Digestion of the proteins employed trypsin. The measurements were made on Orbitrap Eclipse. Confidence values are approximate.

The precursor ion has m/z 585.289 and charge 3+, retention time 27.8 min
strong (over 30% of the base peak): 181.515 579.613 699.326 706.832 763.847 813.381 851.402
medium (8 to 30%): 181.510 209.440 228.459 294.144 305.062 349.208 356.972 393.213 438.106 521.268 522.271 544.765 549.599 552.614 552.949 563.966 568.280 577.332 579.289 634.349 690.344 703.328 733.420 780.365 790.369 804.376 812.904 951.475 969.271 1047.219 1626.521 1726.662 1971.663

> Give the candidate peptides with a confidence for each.
#1 KVEFDANVAC[Carbamidomethyl]RDTTK	99%

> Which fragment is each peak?
y3 at 349.208, y10²⁺ at 568.280, p-H2O³⁺ at 579.289, p-NH3³⁺ at 579.613, b6 at 690.344, y12²⁺ at 699.326, b12²⁺ at 703.328, y13²⁺ at 763.847, y6 at 780.365, y14²⁺ at 813.381, y7 at 851.402